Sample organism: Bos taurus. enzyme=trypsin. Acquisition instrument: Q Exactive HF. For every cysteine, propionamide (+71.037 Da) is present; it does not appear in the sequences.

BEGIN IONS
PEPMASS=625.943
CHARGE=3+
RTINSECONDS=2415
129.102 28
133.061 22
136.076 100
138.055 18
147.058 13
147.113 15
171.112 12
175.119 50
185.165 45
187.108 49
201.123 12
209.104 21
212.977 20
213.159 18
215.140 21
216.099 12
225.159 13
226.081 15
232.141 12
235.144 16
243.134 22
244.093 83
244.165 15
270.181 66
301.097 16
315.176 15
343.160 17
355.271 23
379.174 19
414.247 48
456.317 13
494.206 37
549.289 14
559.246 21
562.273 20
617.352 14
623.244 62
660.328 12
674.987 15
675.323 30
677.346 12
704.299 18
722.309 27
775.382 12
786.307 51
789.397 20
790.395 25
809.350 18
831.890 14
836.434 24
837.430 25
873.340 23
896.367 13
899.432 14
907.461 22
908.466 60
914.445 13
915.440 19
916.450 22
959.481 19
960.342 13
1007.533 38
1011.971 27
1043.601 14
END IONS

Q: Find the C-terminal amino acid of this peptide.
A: Residue: arginine (R).

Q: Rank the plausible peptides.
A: VGLIGSCTNSSYEDM(ox)GR
Estimated confidence: high, 99%

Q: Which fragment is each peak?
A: 136.076 -> Imm-Y | 270.181 -> b3 | 623.244 -> y5 | 786.307 -> y6 | 175.119 -> y1 | 494.206 -> y4 | 129.102 -> a2 | 722.309 -> y6-CH4SO | 873.340 -> y7 | 916.450 -> b9 | 559.246 -> y5-CH4SO | 379.174 -> y3 | 315.176 -> y3-CH4SO | 899.432 -> b9-NH3 | 232.141 -> y2